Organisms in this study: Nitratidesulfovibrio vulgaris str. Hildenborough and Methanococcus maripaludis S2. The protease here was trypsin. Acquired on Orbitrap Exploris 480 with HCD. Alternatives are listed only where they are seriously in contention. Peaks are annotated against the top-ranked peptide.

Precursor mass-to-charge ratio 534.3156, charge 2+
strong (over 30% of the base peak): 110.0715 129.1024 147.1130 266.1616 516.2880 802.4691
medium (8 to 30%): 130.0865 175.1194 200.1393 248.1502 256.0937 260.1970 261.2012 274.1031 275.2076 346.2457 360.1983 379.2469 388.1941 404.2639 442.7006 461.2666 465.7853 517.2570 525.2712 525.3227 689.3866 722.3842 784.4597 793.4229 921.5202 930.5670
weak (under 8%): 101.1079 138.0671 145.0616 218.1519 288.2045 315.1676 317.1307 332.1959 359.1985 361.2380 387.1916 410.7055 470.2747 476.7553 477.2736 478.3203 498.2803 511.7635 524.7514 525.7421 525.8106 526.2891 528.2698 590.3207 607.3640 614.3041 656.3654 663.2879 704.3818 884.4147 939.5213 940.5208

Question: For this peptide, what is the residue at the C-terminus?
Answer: Lysine, symbol K.

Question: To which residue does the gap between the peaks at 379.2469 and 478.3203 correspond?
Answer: The spacing of 99.0734 matches valine (V), whose residue mass is 99.0684.

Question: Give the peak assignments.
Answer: y1-H2O 129.1024 | y7 802.4691 | immonium H 110.0715 | y1 147.1130 | b2 266.1616 | y8 930.5670 | y6 689.3866 | b7 793.4229 | b6 722.3842 | y3 346.2457 | y4 461.2666 | y1-NH3 130.0865 | y8 2+ 465.7853 | b8 921.5202 | b2-H2O 248.1502 | b3 379.2469 | y2 275.2076 | int(AK) 200.1393 | y7-H2O 784.4597 | y5 590.3207 | b3-H2O 361.2380 | b5 607.3640 | b6-H2O 704.3818 | b4 478.3203 | immonium K 101.1079 | int(DAK) 315.1676

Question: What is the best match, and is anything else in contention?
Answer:
1. HKIVEDAKK: high

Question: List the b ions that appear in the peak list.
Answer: b2, b3, b4, b5, b6, b7 and b8.